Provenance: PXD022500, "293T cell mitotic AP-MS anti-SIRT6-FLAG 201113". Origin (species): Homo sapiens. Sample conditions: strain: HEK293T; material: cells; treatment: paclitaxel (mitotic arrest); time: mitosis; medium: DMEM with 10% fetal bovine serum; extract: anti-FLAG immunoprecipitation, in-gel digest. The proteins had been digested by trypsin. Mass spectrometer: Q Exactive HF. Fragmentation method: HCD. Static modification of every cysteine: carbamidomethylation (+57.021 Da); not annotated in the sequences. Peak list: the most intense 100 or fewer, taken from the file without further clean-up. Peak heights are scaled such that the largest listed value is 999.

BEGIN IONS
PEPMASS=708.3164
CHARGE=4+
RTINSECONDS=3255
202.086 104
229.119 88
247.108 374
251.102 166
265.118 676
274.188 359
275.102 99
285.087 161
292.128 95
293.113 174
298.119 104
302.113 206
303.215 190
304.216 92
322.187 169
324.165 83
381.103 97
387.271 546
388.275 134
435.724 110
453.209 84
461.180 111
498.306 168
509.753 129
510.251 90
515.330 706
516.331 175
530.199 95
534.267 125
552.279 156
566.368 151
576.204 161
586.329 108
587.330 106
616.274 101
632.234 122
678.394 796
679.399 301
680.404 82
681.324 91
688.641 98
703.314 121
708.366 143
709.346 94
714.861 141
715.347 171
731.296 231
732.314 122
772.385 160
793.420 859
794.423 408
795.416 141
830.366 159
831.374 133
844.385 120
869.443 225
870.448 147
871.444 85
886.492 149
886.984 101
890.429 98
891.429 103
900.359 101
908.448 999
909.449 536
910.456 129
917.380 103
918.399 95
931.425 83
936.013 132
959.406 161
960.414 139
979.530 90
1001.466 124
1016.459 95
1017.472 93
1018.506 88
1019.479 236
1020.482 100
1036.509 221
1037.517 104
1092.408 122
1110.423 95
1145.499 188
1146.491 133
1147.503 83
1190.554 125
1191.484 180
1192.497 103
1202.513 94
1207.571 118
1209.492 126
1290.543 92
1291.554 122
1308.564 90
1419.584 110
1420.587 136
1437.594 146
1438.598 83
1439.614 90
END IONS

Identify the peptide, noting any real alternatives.
1) EYWDYESHVVEWGNQDDYQLVR 99%

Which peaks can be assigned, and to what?
229.119 internal VE, 265.118 a2, 274.188 y2, 275.102 b2-H2O, 292.128 internal YQ, 293.113 b2, 302.113 internal WD, 324.165 internal SHV, 387.271 y3, 388.275 y3 13C, 453.209 internal ESHV, 461.180 b3-H2O, 498.306 y4-NH3, 509.753 y8-H2O++, 510.251 y8-H2O++ 13C, 515.330 y4, 516.331 y4 13C, 576.204 b4-H2O, 678.394 y5, 679.399 y5 13C, 680.404 y5 13C2, 793.420 y6, 794.423 y6 13C, 890.429 y7-H2O, 891.429 y7-NH3, 908.448 y7, 909.449 y7 13C, 910.456 y7 13C2, 1019.479 y8-NH3, 1020.482 y8-NH3 13C, 1036.509 y8, 1037.517 y8 13C, 1092.408 b8-H2O, 1110.423 b8, 1190.554 y10-NH3, 1191.484 b9-H2O, 1192.497 b9-H2O 13C, 1207.571 y10, 1209.492 b9, 1290.543 b10-H2O, 1291.554 b10-H2O 13C, 1308.564 b10, 1419.584 b11-H2O, 1420.587 b11-H2O 13C, 1437.594 b11, 1438.598 b11 13C, 1439.614 b11 13C2

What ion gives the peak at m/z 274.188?
The peak at m/z 274.188 is the ion y2, which here means the last 2 residues (VR), charge 1+.

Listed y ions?
y2, y3, y4, y5, y6, y7, y8 and y10.

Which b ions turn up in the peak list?
b2, b8, b9, b10 and b11.

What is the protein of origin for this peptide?
Casein kinase II subunit alpha (CSNK2A1, P68400), residues 22 to 43 (not unique: other genes encoding it, 1).